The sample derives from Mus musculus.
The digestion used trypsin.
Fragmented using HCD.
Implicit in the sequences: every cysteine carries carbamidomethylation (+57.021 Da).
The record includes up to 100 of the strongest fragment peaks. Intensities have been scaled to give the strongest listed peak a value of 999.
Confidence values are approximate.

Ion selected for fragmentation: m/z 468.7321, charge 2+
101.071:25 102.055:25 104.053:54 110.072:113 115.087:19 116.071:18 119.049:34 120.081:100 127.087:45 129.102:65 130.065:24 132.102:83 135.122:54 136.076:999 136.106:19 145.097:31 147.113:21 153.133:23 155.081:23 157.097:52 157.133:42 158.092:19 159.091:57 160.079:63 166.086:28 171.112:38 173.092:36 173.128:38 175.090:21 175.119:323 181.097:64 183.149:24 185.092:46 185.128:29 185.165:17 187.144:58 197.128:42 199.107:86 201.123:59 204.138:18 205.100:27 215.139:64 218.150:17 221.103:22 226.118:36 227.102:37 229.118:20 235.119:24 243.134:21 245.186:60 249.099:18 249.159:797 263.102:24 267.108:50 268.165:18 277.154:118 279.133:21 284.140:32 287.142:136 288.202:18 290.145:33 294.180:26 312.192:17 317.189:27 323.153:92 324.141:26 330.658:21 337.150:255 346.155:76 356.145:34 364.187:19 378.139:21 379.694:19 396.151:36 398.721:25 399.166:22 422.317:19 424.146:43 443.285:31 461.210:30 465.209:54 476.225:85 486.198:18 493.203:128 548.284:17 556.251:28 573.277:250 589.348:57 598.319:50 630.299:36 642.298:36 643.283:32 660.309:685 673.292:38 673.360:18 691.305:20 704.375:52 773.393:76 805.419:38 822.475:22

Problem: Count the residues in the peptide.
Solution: Number of residues: 7.

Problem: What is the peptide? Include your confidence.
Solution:
#1 YISPWDR | very strong

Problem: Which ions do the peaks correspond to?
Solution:
m/z 175.119: y1+
m/z 290.145: y2+
m/z 476.225: y3+
m/z 573.277: y4+
m/z 287.142: y4++
m/z 660.309: y5+
m/z 330.658: y5++
m/z 773.393: y6+
m/z 277.154: b2+
m/z 364.187: b3+
m/z 158.092: y1-NH3+
m/z 556.251: y4-NH3+
m/z 642.298: y5-H2O+
m/z 643.283: y5-NH3+
m/z 249.159: a2+
m/z 157.097: int SP-CO
m/z 173.128: int IS-CO
m/z 185.092: int SP
m/z 201.123: int IS
m/z 284.140: int PW
m/z 399.166: int PWD
m/z 486.198: int SPWD
m/z 136.076: imm(Y)
m/z 159.091: imm(W)

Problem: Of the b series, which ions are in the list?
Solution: b2 and b3.

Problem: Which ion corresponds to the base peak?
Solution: It is imm(Y) at m/z 136.076: the immonium ion of tyrosine.

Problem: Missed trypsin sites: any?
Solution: Count: 0.

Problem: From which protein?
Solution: Myozenin-1 (Myoz1, Q9JK37), residues 181 to 187.